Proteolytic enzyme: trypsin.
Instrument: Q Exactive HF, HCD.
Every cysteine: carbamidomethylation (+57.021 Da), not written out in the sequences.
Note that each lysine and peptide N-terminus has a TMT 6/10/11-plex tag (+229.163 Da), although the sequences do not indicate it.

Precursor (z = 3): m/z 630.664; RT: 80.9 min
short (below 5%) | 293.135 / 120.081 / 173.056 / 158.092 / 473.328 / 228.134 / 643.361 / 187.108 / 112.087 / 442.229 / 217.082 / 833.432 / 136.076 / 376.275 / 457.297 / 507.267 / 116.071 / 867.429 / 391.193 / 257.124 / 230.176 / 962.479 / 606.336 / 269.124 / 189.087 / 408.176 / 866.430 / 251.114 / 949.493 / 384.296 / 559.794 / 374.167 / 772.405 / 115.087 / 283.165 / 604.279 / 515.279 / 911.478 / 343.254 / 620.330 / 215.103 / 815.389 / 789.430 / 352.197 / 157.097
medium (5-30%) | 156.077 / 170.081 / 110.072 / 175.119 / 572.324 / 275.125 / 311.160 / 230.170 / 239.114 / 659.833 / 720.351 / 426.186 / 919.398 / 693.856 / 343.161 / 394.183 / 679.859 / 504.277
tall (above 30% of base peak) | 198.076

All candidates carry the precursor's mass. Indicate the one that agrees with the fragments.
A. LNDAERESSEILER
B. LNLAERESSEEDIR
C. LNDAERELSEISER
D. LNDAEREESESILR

Answer: C

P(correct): 99%
Assignments: 175.12 = y1+; 572.32 = b3+; 230.17 = tag ion; 659.83 = y11++; 720.35 = y6+; 693.86 = b10++; 504.28 = y4+; 158.09 = y1-NH3+; 643.36 = b4+; 112.09 = R-NH3 immonium; 833.43 = y7+; 457.30 = b2+; 391.19 = y3+; 962.48 = y8+; 559.79 = y9++; 374.17 = y3-NH3+; 772.41 = b5+; 911.48 = b6-NH3+; 343.25 = b1+; 620.33 = b9-H2O++